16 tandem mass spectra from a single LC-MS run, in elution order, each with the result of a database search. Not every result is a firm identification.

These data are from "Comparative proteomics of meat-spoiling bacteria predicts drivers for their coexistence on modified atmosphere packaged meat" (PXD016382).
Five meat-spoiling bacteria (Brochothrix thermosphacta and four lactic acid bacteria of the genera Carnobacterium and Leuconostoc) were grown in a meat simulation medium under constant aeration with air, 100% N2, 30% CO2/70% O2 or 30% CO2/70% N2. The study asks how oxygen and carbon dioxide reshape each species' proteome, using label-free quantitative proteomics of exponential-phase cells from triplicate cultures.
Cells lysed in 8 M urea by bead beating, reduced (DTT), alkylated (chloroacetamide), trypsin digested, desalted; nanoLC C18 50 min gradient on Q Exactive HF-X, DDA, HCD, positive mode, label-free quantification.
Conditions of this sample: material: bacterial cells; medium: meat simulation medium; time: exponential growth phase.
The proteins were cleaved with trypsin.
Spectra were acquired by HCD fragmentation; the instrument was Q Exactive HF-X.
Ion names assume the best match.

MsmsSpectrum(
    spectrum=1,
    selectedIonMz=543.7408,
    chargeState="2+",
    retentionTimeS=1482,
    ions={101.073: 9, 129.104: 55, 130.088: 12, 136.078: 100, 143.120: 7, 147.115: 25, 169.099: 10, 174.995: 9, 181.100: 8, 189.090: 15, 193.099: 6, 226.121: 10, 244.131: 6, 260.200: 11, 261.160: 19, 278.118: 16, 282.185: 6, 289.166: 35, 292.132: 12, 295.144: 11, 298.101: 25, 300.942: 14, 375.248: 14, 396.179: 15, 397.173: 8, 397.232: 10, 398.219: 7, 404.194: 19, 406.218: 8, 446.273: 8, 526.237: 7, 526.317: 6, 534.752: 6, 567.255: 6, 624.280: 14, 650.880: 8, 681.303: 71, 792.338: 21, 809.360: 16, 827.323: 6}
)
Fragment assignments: 289.166 [y2 +NR], 404.194 [y3 +N[Deamidated]], 567.255 [y4 +Y], 624.280 [y5 +G], 681.303 [y6 +G], 809.360 [y7 +Q], 278.118 [b3 +GGY], 792.338 [y7-NH3], 292.132 [int. YQ], 101.073 [immonium Q], 136.078 [immonium Y]
Plausible peptides:
#1 GGYQGGYN[Deamidated]NR [very likely]
Backbone bonds with an ion: 6 of 9
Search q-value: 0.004
Protein: Translation initiation factor IF-2 (infB, A0AAW9JZQ6)
Species: Carnobacterium maltaromaticum

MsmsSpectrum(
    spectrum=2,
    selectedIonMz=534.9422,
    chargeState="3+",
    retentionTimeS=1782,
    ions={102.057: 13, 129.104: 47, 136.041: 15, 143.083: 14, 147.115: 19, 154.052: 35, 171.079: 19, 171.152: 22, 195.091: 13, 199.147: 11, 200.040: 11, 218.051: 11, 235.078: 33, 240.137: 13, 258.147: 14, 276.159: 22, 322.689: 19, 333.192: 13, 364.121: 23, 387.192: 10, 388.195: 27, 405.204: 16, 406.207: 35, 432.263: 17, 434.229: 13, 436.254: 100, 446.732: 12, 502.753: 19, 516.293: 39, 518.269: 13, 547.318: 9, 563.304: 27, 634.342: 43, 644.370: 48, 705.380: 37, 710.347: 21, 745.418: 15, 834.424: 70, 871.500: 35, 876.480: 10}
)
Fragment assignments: 147.115 [y1 +K], 434.229 [y4 +EGT], 547.318 [y5 +I], 644.370 [y6 +P], 322.689 [y6²⁺], 745.418 [y7 +T], 129.104 [y1-H2O], 102.057 [immonium E]
Plausible peptides:
#1 KIEEN[Deamidated]NETPIEGTK [toss-up]
#2 KIEENN[Deamidated]ETPIEGTK [long shot]
#3 KIEENNETPIEGTK at M+1 [long shot]
The extra dalton could be deamidation or an isotope peak.
Protein: Peptidoglycan hydrolase (RAK27_15350, A0AAW9KA68)
Species: Carnobacterium maltaromaticum

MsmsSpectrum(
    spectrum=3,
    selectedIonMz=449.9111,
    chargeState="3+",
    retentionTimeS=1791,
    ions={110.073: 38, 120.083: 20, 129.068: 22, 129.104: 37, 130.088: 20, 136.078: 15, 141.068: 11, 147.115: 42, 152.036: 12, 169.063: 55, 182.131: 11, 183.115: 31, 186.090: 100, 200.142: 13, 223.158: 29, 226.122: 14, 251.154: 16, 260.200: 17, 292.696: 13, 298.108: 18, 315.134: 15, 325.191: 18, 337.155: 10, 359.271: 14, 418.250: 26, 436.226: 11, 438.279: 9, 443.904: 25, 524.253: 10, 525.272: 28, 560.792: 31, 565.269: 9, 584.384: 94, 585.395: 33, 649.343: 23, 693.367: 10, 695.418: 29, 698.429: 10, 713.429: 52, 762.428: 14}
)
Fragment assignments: 147.115 [y1 +K], 565.269 [y5], 693.367 [y6 +K], 525.272 [y10²⁺], 560.792 [y11²⁺ +A], 129.104 [y1-H2O], 130.088 [y1-NH3], 524.253 [b6-H2O], 200.142 [a2], 443.904 [precursor-H2O³⁺], 186.090 [int. AGG], 315.134 [int. AGGE], 136.078 [immonium Y]
Plausible peptides:
#1 QVAGGELKD[Dehydrated]GTYK [long shot]
#2 QVAGGELKDGT[Dehydrated]YK [long shot]
These differ only in where the modification sits.

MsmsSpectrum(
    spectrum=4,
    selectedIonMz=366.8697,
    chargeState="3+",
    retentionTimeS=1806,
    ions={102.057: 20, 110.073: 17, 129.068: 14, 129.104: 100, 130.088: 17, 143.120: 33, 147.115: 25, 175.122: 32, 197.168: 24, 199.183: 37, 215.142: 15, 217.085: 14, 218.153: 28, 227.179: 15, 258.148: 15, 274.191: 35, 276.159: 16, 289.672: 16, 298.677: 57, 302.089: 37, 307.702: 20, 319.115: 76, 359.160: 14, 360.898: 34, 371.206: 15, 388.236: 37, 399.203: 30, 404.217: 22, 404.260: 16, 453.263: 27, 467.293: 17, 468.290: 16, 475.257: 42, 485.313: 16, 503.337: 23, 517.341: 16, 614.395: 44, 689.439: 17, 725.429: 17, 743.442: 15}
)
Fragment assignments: 147.115 [y1 +K], 218.153 [y2 +A], 404.217 [y4 +GE], 475.257 [y5 +A], 130.088 [y1-NH3], 143.120 [a2]
Plausible peptides:
#1 GLKD[Dehydrated]EVAGEAK [long shot]
#2 GLKDE[Dehydrated]VAGEAK [long shot]
These differ only in where the modification sits.

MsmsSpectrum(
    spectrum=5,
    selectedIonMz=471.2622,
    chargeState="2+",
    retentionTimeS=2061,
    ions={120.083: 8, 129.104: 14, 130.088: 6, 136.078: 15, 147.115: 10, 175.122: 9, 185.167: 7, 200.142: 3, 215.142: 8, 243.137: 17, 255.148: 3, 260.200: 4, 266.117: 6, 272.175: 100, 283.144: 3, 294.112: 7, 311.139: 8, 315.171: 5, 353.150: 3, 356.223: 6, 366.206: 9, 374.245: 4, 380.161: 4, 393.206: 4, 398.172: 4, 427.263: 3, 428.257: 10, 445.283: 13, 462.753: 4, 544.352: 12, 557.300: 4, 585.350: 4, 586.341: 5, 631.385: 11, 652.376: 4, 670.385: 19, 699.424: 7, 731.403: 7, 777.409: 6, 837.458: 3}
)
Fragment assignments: 147.115 [y1 +K], 260.200 [y2 +L], 374.245 [y3 +N], 445.283 [y4 +A], 544.352 [y5 +V], 631.385 [y6 +S], 311.139 [b3 +N[Ammonia-loss]NV], 398.172 [b4 +S], 129.104 [y1-H2O], 130.088 [y1-NH3], 428.257 [y4-NH3], 294.112 [b3-NH3], 380.161 [b4-H2O], 283.144 [a3], 462.753 [precursor-NH3²⁺]
Plausible peptides:
#1 N[Ammonia-loss]NVSVANLK [long shot]
#2 NN[Ammonia-loss]VSVANLK [long shot]
These differ only in where the modification sits.

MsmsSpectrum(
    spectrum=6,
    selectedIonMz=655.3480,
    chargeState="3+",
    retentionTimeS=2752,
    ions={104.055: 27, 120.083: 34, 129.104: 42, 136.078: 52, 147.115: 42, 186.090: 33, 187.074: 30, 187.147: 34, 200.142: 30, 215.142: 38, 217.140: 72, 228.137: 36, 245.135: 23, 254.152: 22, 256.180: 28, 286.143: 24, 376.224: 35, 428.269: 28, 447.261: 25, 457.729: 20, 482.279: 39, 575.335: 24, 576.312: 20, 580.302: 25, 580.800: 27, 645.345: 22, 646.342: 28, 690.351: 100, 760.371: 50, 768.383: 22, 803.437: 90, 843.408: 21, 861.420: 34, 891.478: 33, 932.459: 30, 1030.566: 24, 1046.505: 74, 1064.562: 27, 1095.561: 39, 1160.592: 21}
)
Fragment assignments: 147.115 [y1 +K], 376.224 [y3 +TQ], 447.261 [y4 +A], 576.312 [y5 +E], 690.351 [y6 +N], 803.437 [y7 +L], 1030.566 [y9 +NL], 256.180 [b2 +RV], 482.279 [b4 +PE], 645.345 [b5 +Y], 760.371 [b6 +D], 861.420 [b7 +T], 932.459 [b8 +A], 1046.505 [b9 +N], 580.302 [b10²⁺ +L], 129.104 [y1-H2O], 120.083 [b2-NH3²⁺], 843.408 [b7-H2O], 457.729 [b8-H2O²⁺], 186.090 [int. AN], 200.142 [int. NL-CO], 228.137 [int. NL], 136.078 [immonium Y], 580.800 [b10²⁺ M+1], 646.342 [b5 M+1]
Plausible peptides:
#1 RVPEYDTANLLNEATQK at M+2 [near certain]
Backbone bonds with an ion: 13 of 16
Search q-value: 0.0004
Protein: Type III restriction-modification system DNA endonuclease res (hsdR, A0A1Z5AXF8)
Species: Carnobacterium maltaromaticum

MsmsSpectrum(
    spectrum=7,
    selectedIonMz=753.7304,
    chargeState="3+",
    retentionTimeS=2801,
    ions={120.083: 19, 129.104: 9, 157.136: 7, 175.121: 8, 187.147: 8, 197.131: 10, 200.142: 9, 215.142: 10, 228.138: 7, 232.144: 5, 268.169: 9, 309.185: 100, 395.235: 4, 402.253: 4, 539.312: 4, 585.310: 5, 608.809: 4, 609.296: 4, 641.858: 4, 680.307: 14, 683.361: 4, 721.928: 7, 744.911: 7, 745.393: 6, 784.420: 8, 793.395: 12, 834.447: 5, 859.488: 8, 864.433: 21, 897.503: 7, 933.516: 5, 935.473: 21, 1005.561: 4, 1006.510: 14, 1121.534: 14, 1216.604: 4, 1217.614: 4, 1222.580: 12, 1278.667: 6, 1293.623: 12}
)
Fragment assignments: 175.121 [y1 +R], 1216.604 [y10], 608.809 [y10²⁺], 157.136 [a2], 1217.614 [y10 M+1]
Plausible peptides:
#1 AINDKEEIKPMAEIIEEER at M+2 [long shot]

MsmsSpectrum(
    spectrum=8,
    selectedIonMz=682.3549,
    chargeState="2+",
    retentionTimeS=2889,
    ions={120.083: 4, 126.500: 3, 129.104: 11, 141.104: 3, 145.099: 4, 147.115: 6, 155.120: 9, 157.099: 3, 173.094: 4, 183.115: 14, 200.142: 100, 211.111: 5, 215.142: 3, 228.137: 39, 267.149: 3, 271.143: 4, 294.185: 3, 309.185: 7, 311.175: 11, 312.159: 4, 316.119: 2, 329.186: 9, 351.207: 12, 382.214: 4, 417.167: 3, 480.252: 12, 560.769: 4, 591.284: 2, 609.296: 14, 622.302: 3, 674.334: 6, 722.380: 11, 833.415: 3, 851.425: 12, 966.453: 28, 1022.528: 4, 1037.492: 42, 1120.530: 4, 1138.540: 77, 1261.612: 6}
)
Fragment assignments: none made
Plausible peptides: not identified

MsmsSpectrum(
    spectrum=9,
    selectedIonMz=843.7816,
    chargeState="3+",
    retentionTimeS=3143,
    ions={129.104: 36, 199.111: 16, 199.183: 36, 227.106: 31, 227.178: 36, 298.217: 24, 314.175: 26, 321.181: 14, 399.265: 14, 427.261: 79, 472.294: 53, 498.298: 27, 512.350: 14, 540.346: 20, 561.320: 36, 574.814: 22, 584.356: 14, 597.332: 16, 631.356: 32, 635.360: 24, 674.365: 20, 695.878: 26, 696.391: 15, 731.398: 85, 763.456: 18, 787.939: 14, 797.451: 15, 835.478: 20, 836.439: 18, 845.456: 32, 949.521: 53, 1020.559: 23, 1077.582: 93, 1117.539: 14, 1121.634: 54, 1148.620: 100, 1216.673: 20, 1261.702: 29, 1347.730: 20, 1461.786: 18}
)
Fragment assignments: 321.181 [y3 +SSK], 597.332 [y5 +LY], 797.451 [y7 +TV], 1121.634 [y10 +PNL], 561.320 [y10²⁺], 1347.730 [y12 +PE], 674.365 [y12²⁺], 227.178 [b2 +IL], 129.104 [y1-H2O], 199.183 [a2]
Plausible peptides:
#1 ILHTLTN[Deamidated]M[Oxidation]GPSPEPNLTVLYSSK [toss-up]
#2 ILHTLTNM[Oxidation]GPSPEPNLTVLYSSK at M+1 [long shot]
The extra dalton could be deamidation or an isotope peak.

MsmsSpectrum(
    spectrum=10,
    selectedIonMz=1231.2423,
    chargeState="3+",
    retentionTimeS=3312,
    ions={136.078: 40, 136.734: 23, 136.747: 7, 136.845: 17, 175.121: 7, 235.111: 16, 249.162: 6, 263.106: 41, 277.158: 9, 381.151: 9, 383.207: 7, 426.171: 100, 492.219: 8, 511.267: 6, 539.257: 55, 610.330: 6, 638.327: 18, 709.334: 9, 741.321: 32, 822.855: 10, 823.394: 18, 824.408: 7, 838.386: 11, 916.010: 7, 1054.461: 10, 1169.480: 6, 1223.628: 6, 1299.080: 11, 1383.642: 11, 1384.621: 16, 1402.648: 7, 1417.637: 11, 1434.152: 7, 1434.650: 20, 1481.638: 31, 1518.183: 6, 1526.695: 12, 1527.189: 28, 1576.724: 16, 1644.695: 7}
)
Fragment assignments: 175.121 [y1 +R], 709.334 [y6], 838.386 [y7 +E], 1054.461 [y9 +TD], 1169.480 [y10 +D], 1481.638 [y14], 741.321 [y14²⁺], 1644.695 [y15 +Y], 822.855 [y15²⁺], 1299.080 [y24²⁺], 1434.650 [y27²⁺ +TGL], 1527.189 [y29²⁺ +NA], 1576.724 [y30²⁺ +V], 263.106 [b2 +DF], 426.171 [b3 +Y], 539.257 [b4 +L], 638.327 [b5 +V], 1417.637 [y14-CH4SO], 1402.648 [y27-CH4SO²⁺], 1518.183 [y29-H2O²⁺], 235.111 [a2], 610.330 [a5], 249.162 [int. YL-CO], 277.158 [int. YL], 136.078 [immonium Y]
Plausible peptides:
#1 DFYLVNATGLTN[Deamidated]SDLHGNIYPGSADTDENTM[Oxidation]TAR at M+1 [long shot]
#2 DFYLVNATGLTNSDLHGN[Deamidated]IYPGSADTDENTM[Oxidation]TAR at M+1 [long shot]
#3 DFYLVN[Deamidated]ATGLTNSDLHGNIYPGSADTDENTM[Oxidation]TAR at M+1 [long shot]
Protein: serine-type D-Ala-D-Ala carboxypeptidase (RAK27_15080, A0AAW9K5Y1)
Species: Carnobacterium maltaromaticum

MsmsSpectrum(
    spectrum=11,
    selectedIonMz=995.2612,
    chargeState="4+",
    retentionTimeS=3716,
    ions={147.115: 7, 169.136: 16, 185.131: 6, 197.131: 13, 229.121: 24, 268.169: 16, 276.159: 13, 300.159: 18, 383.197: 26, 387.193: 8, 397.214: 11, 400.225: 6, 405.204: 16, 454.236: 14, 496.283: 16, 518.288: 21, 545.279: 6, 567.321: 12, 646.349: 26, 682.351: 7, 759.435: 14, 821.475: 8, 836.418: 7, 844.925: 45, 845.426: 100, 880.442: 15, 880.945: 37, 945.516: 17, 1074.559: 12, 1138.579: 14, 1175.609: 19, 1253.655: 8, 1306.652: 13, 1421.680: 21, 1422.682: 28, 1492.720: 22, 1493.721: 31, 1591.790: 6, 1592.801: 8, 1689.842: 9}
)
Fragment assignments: 821.475 [y7], 1253.655 [y11], 185.131 [b2 +LA], 400.225 [b4 +NT], 845.426 [b8], 1592.801 [y29-NH3²⁺], 383.197 [b4-NH3], 545.279 [b5-H2O], 300.159 [int. ADL], 387.193 [int. TVDA], 397.214 [int. PADL]
Plausible peptides:
#1 LANTYPNADLILSHWGTVDAPQMNVFNGNPADLLHR at M+3 [toss-up]

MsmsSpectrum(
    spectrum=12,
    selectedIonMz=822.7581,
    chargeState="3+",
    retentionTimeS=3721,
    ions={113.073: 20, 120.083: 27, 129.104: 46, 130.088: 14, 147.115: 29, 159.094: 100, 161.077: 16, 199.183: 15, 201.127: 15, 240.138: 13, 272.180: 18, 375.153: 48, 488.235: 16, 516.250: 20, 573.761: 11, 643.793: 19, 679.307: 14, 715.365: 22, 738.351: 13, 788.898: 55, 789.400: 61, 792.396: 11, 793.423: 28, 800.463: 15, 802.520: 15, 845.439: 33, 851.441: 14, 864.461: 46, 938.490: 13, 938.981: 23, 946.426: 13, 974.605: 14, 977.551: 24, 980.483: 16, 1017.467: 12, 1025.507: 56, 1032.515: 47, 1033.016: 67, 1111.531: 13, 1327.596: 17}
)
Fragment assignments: 147.115 [y1 +K], 793.423 [y7], 864.461 [y8 +A], 977.551 [y9 +L], 946.426 [b8], 1017.467 [b9 +A], 573.761 [b10²⁺ +E], 129.104 [y1-H2O], 130.088 [y1-NH3], 800.463 [y8-CH4SO], 643.793 [b12-H2O²⁺], 679.307 [b13-H2O²⁺], 792.396 [b15-H2O²⁺]
Plausible peptides:
#1 DKIDDMDIAEASALLATDGM[Oxidation]LIK at M+1 [very likely]
Backbone bonds with an ion: 7 of 22
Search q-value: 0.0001
Protein: Arsenate reductase family protein (RAK27_00465, A0AAW9JY41)
Species: Carnobacterium maltaromaticum

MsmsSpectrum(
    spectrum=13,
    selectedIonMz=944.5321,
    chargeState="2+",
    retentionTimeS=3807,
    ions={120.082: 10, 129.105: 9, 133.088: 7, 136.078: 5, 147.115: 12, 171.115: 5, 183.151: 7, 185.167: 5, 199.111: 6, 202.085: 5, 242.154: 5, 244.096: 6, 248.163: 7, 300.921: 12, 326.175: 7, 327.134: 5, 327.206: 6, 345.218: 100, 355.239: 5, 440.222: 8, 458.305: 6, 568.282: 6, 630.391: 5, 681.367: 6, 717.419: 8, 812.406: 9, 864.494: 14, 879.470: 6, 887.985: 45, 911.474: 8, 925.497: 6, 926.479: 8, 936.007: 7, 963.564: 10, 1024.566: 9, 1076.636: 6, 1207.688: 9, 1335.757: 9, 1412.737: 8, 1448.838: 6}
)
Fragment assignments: 147.115 [y1 +K], 248.163 [y2 +T], 345.218 [y3 +P], 458.305 [y4 +I], 630.391 [y6 +AT], 717.419 [y7 +S], 864.494 [y8 +F], 963.564 [y9 +V], 1076.636 [y10 +L], 1207.688 [y11 +M], 1335.757 [y12 +Q], 1448.838 [y13 +L], 887.985 [y16²⁺ +PN[Deamidated]N], 326.175 [b3 +LPN[Deamidated]], 440.222 [b4 +N], 681.367 [b6 +LQ], 812.406 [b7 +M], 925.497 [b8 +L], 1024.566 [b9 +V], 129.105 [y1-H2O], 327.206 [y3-H2O], 879.470 [y16-NH3²⁺], 1412.737 [b13-H2O], 183.151 [a2], 936.007 [precursor-NH3²⁺], 171.115 [int. PT-CO], 199.111 [int. PT], 242.154 [int. LQ], 327.134 [int. PN[Deamidated]N], 568.282 [int. PN[Deamidated]NLQ], 120.082 [immonium F]
Plausible peptides:
#1 LPN[Deamidated]NLQMLVFSATIPTK [very likely]
#2 LPNN[Deamidated]LQMLVFSATIPTK [long shot]
These differ only in where the modification sits.
Backbone bonds with an ion: 14 of 16
Protein: DEAD-box ATP-dependent RNA helicase CshB (cshB, A0AAW9K4T5)
Species: Carnobacterium maltaromaticum

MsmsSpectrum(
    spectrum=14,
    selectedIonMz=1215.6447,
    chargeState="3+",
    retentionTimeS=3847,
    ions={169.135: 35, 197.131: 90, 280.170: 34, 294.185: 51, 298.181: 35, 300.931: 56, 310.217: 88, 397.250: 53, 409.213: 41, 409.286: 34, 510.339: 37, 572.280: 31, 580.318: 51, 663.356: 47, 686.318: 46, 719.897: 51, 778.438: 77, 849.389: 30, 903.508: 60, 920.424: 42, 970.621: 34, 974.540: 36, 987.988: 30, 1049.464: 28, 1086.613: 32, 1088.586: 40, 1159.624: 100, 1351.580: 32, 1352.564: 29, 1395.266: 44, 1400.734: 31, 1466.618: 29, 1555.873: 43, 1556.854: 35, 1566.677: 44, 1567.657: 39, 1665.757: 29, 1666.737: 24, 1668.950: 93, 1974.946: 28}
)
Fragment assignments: 294.185 [y2 +FK], 409.213 [y3 +D], 572.280 [y4 +Y], 686.318 [y5 +N], 849.389 [y6 +Y], 920.424 [y7 +A], 1049.464 [y8 +E], 1351.580 [y11 +GNM], 1566.677 [y13 +TN], 1665.757 [y14 +V], 1974.946 [y17 +PVI], 987.988 [y17²⁺], 903.508 [b7], 974.540 [b8 +A], 1088.586 [b9 +N], 1159.624 [b10 +A], 580.318 [b10²⁺], 1555.873 [b14], 778.438 [b14²⁺], 1668.950 [b15 +I], 663.356 [b12-H2O²⁺], 719.897 [b13-H2O²⁺], 169.135 [int. PV-CO], 197.131 [int. PV], 280.170 [int. PSI-H2O], 298.181 [int. PSI], 310.217 [int. VIP], 397.250 [int. PSIV], 409.286 [int. VIPV], 510.339 [int. PSIVI]
Plausible peptides:
#1 IDREYLIANAPSIVIPVIVTNGNMEAYNYDFK at M+2 [likely]
#2 IDREYLIANAPSIVIPVIVTN[Deamidated]GNMEAYNYDFK at M+1 [long shot]
The extra dalton could be deamidation or an isotope peak.
Protein: PTS glucose transporter subunit IIA (RAK27_14305, A0AAW9JSN9)
Species: Carnobacterium maltaromaticum

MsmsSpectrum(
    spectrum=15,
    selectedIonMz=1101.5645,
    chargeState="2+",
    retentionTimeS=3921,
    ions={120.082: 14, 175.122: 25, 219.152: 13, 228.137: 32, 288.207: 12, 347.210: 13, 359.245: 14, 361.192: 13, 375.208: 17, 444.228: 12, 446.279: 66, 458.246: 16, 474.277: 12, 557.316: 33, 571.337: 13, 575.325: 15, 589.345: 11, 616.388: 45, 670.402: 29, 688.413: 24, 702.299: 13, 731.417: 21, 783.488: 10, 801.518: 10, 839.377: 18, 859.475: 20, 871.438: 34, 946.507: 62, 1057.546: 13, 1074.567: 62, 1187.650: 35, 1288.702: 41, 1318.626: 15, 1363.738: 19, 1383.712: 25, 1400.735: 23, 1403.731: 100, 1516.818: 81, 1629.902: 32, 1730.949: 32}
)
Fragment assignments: none made
Plausible peptides: unassigned

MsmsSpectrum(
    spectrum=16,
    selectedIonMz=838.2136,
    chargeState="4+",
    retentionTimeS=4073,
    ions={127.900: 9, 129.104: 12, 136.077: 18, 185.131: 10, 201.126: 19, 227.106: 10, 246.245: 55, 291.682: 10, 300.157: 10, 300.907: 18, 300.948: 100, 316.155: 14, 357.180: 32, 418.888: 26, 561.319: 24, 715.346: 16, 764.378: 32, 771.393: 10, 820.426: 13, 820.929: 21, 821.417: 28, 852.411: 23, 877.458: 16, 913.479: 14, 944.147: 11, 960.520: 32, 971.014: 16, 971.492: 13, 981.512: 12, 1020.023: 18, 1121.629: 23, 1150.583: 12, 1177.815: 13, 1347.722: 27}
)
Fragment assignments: 1150.583 [y9], 764.378 [y12²⁺ +VYD], 820.929 [y13²⁺ +I], 877.458 [y14²⁺ +L], 1020.023 [y17²⁺ +VDA], 1347.722 [y23²⁺], 357.180 [b3 +LDQ], 129.104 [y1-H2O], 201.126 [a2], 300.157 [int. DAL], 136.077 [immonium Y]
Plausible peptides:
#1 LDQILAGKLDEIVDALIVYDQTEKLEQM[Oxidation]K at M+2 [very likely]
Backbone bonds with an ion: 7 of 28
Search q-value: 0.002
Protein: Peptide chain release factor 1 (prfA, A0AAW9K1R5)
Species: Carnobacterium maltaromaticum